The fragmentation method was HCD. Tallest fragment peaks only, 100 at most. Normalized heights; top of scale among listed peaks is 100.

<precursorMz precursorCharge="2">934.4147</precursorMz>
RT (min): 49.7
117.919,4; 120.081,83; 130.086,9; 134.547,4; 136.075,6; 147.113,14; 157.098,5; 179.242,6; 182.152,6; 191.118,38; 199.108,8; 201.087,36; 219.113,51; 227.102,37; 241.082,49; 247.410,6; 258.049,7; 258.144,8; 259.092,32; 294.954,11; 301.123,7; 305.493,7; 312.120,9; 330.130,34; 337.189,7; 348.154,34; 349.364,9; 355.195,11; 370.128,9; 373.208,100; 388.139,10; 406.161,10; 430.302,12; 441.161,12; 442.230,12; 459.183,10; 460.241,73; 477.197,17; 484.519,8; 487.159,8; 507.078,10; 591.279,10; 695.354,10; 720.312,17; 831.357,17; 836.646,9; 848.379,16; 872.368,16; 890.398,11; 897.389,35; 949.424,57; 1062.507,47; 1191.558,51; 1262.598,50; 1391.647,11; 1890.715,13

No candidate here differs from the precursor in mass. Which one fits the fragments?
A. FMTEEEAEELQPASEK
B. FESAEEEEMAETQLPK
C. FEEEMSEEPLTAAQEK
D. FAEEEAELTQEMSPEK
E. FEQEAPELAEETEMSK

D - FAEEEAELTQEMSPEK. Matched b and y ion counts: 1 for A, 1 for B, 2 for C, 14 for D and 2 for E.

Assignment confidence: 99%
Peak labels: 147.113 is y1+; 373.208 is y3+; 460.241 is y4+; 591.279 is y5+; 720.312 is y6+; 848.379 is y7+; 949.424 is y8+; 1062.507 is y9+; 1191.558 is y10+; 1262.598 is y11+; 1391.647 is y12+; 219.113 is b2+; 348.154 is b3+; 477.197 is b4+; 130.086 is y1-NH3+; 258.144 is y2-H2O+; 355.195 is y3-H2O+; 442.230 is y4-H2O+; 831.357 is y7-NH3+; 459.183 is b4-H2O+; 191.118 is a2+; 199.108 is int PE-CO; 201.087 is int AE; 227.102 is int PE; 241.082 is int EE-H2O; 259.092 is int EE; 312.120 is int AEE-H2O; 330.130 is int AEE; 120.081 is imm. F